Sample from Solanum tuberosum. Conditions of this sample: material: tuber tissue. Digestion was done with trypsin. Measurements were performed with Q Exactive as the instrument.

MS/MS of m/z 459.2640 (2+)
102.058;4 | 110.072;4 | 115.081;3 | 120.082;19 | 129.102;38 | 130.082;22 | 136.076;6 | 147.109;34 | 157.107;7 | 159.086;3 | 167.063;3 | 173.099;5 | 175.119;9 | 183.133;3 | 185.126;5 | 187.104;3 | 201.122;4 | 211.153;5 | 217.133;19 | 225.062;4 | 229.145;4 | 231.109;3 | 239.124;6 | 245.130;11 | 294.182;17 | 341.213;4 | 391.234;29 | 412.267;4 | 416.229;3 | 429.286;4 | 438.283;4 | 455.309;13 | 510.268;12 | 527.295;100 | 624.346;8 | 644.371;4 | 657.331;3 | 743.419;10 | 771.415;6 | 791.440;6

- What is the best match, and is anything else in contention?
  1) RVVGDPFK: high

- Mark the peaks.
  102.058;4 n/a | 110.072;4 n/a | 115.081;3 n/a | 120.082;19 immonium F | 129.102;38 y1-H2O | 130.082;22 n/a | 136.076;6 n/a | 147.109;34 n/a | 157.107;7 n/a | 159.086;3 n/a | 167.063;3 n/a | 173.099;5 n/a | 175.119;9 n/a | 183.133;3 n/a | 185.126;5 n/a | 187.104;3 n/a | 201.122;4 n/a | 211.153;5 n/a | 217.133;19 PF-CO internal | 225.062;4 n/a | 229.145;4 n/a | 231.109;3 n/a | 239.124;6 n/a | 245.130;11 PF internal | 294.182;17 y2 | 341.213;4 n/a | 391.234;29 y3 | 412.267;4 b4 | 416.229;3 n/a | 429.286;4 n/a | 438.283;4 n/a | 455.309;13 n/a | 510.268;12 b5-NH3 | 527.295;100 b5 | 624.346;8 b6 | 644.371;4 n/a | 657.331;3 n/a | 743.419;10 a7 | 771.415;6 b7 | 791.440;6 n/a

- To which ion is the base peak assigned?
  Ion: b5. m/z: 527.295. Corresponds to the first 5 residues (RVVGD), charge 1+.

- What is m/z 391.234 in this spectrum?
  The signal at m/z 391.234 is annotated y3: the last 3 residues (PFK), charge 1+.